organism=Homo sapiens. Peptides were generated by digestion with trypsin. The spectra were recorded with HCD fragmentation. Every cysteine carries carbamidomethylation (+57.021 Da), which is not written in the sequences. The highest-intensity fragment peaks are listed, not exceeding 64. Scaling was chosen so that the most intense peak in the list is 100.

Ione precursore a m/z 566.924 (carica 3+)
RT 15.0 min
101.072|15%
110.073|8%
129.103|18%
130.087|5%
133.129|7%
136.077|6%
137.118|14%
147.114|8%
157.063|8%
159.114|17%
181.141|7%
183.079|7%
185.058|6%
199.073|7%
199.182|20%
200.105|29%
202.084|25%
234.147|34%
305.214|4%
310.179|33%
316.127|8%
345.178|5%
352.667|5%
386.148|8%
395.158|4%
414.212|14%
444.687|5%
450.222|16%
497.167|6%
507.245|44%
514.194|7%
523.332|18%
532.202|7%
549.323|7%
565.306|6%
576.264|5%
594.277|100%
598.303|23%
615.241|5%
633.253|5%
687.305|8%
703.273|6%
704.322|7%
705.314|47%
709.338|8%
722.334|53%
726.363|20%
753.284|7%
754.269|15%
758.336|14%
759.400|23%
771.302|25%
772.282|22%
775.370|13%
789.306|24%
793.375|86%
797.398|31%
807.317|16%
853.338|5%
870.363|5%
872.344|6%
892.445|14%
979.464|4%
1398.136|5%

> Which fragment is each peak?
147.114 -> y1 +K, 234.147 -> y2 +S, 450.222 -> y4 +SE, 507.245 -> y5 +G, 594.277 -> y6 +S, 722.334 -> y7 +Q, 793.375 -> y8 +A, 892.445 -> y9 +V, 202.084 -> b2 +SN, 316.127 -> b3 +N, 532.202 -> b5 +SE, 633.253 -> b6 +T, 807.317 -> b8 +SS, 129.103 -> y1-H2O, 130.087 -> y1-NH3, 345.178 -> y3-H2O, 576.264 -> y6-H2O, 704.322 -> y7-H2O, 705.314 -> y7-NH3, 352.667 -> y7-H2O^2, 775.370 -> y8-H2O, 185.058 -> b2-NH3, 514.194 -> b5-H2O, 615.241 -> b6-H2O, 789.306 -> b8-H2O, 200.105 -> AQ internal, 101.072 -> immonium Q

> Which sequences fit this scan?
  SNNSETSSVAQSGSESK: 0.99

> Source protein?
RanBP2-like and GRIP domain-containing protein 3 (RGPD3, A6NKT7), residues 1580 to 1596; the same sequence is also encoded elsewhere (other genes: 4).